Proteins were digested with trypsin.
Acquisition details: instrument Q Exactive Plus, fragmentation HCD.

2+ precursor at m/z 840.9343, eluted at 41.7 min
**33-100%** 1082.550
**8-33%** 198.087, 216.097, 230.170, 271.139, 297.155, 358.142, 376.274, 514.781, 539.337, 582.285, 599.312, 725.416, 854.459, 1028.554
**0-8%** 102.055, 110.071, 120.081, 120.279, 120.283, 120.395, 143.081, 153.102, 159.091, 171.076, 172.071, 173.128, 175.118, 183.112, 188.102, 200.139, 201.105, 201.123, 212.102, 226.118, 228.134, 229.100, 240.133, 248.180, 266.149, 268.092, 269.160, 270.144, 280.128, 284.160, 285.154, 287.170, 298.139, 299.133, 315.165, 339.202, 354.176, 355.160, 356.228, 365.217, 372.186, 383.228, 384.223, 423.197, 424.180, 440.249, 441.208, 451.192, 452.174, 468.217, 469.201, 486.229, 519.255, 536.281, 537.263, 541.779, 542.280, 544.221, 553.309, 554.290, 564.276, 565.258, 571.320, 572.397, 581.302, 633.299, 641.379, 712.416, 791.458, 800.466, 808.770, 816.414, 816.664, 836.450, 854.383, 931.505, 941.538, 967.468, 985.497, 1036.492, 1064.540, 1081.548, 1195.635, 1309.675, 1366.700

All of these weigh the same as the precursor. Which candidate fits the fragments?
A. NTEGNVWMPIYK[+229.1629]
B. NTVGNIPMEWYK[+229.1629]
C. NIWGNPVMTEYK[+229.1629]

Answer: B

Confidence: 99%
What each peak is:
102.055 Imm-E
159.091 Imm-W
172.071 internal-GN
173.128 internal-TV-CO
183.112 internal-TV-H2O
188.102 a2
198.087 b2-H2O
200.139 internal-NI-CO
201.105 internal-PM-CO
201.123 internal-TV
216.097 b2
228.134 internal-NI
229.100 internal-PM
230.170 cleaved tag
271.139 internal-VGN
285.154 internal-GNI
287.170 a3
297.155 b3-H2O
298.139 b3-NH3
315.165 b3
354.176 b4-H2O
355.160 b4-NH3
358.142 internal-PME
372.186 b4
376.274 y1
384.223 internal-VGNI
468.217 b5-H2O
469.201 b5-NH3
486.229 b5
539.337 y2
541.779 y6^2
542.280 y6^2 iso1
544.221 internal-PMEW
571.320 a6
581.302 b6-H2O
582.285 b6-NH3
599.312 b6
725.416 y3
836.450 y4-H2O
854.459 y4
985.497 y5
1064.540 y6-H2O
1082.550 y6
1195.635 y7
1309.675 y8
1366.700 y9